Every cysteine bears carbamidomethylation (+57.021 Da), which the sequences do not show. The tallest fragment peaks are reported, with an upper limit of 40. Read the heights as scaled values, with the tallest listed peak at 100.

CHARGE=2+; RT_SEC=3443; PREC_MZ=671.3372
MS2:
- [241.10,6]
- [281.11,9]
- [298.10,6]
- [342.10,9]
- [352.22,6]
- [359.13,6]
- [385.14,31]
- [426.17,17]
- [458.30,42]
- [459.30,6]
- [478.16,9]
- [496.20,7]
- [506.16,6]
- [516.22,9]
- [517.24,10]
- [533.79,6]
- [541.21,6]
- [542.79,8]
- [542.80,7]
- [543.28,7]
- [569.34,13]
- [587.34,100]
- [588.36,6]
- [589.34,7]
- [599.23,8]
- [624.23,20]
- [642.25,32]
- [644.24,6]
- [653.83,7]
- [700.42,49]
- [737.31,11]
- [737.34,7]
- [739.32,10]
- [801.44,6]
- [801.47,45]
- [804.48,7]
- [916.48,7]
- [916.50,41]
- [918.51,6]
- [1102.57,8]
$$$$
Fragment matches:
y4: 458.30
y5: 587.34
y6: 700.42
y7: 801.47
y8: 916.50
y9: 1102.57
b3: 426.17
b5: 642.25
y5-18: 569.34
y9-18^2: 542.79
y9-17^2: 543.28
b5-18: 624.23
b6-18: 737.31
Sequence: (-18.01)-EQWDTIEGLIR
Assignment confidence: favoured, 75%

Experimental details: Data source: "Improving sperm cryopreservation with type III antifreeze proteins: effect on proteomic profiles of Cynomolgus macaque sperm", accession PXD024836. The enzyme used for digestion was trypsin. The mass spectrometer was timsTOF Pro.